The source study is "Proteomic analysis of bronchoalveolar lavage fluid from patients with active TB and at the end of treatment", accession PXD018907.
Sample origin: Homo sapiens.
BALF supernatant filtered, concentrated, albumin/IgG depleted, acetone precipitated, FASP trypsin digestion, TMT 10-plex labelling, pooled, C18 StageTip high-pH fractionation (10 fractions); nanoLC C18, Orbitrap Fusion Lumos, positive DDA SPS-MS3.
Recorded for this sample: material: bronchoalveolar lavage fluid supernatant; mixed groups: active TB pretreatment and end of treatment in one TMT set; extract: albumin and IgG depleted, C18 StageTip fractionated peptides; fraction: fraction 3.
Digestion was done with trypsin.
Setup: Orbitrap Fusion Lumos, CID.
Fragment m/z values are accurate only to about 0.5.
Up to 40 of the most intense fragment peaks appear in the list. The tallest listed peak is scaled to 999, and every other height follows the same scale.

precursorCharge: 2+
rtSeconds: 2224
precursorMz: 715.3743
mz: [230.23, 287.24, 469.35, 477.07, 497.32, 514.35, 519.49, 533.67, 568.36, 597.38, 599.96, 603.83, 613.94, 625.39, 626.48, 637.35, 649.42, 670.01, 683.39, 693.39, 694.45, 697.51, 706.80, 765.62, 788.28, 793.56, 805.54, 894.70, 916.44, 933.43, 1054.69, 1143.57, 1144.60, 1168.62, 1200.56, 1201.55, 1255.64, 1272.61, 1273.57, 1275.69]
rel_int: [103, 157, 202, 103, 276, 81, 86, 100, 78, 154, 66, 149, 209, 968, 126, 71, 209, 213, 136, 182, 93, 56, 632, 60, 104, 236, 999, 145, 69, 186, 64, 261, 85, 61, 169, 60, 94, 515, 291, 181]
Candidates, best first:
  [+229.1629]-GPIQPATC[+57.0215]NSR (0.99)
Mods: a TMT 6/10/11-plex tag on the N-terminus and carbamidomethylation on C8 | Chemical formula: C56[13C]4H101N18[15N]O19S | Calculated mass: 1428.7346 Da | Mass error: -0.4 ppm | Share of listed intensity explained: 60% | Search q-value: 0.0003 | From protein: Mucin-5B (MUC5B, Q9HC84) | Residues: 5369-5379 | Termini: one end was not made by the enzyme | Order taken from the database: P2-I3, P5-A6, T7-C8
Peak annotations: 287.24: b(1)+, 469.35: a(3)+, 497.32: b(3)+, 597.38: a(4)+, 625.39: b(4)+, 626.48: b(4)+ isotope, 637.35: y(5)+, 706.80: precursor-H2O++, 765.62: a(6)+, 788.28: y(7)-NH3+, 793.56: b(6)+, 805.54: y(7)+, 916.44: y(8)-NH3+, 933.43: y(8)+, 1054.69: b(8)+, 1143.57: y(10)+, 1144.60: y(10)+ isotope, 1168.62: b(9)+, 1255.64: b(10)+